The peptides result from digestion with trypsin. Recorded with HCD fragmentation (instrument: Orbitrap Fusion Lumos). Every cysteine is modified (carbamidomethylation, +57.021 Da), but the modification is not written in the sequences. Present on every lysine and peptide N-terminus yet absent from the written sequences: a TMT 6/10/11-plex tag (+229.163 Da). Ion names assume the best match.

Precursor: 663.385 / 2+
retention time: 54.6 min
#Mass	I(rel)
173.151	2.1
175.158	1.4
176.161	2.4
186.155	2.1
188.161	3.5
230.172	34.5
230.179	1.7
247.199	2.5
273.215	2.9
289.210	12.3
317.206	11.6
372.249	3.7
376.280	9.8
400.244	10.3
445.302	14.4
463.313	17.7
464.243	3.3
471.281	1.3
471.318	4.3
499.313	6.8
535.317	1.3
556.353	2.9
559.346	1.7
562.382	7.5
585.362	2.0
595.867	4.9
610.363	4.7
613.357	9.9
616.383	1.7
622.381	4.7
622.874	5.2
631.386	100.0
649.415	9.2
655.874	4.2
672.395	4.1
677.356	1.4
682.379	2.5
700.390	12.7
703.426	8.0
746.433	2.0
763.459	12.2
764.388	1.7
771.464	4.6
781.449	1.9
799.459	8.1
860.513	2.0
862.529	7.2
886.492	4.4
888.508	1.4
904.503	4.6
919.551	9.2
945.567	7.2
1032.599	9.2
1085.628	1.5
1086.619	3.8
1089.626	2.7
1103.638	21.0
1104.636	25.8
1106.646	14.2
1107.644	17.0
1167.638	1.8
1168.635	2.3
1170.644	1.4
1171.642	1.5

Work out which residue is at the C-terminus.
K = lysine.

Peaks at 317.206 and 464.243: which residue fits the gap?
The spacing of 147.037 matches methionine (M) with oxidation, whose residue mass is 147.035.

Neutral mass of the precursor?
From (m/z − 1.00728) × 2 we get 1324.755 Da.

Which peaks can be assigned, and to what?
tag ion 230.172, a1 289.210, b1 317.206, y1 376.280, b2-CH4SO 400.244, y2-H2O 445.302, y2 463.313, b2 464.243, b3-CH4SO 499.313, a3 535.317, y3 562.382, b4-CH4SO 613.357, prec-CH4SO²⁺ 631.386, y4 649.415, b4 677.356, b5-CH4SO 700.390, y5-NH3 746.433, y5 763.459, b5 764.388, b6-CH4SO 799.459, y6 862.529, b7-CH4SO 886.492, y7-CH4SO 945.567

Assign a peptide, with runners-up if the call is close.
  SM(+15.99)VNSVSK (0.99)

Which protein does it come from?
Methyl-accepting chemotaxis sensory transducer (Dhaf_3774, B8FRN0), residues 514 to 521.

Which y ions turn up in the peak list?
y1, y2, y3, y4, y5 and y6.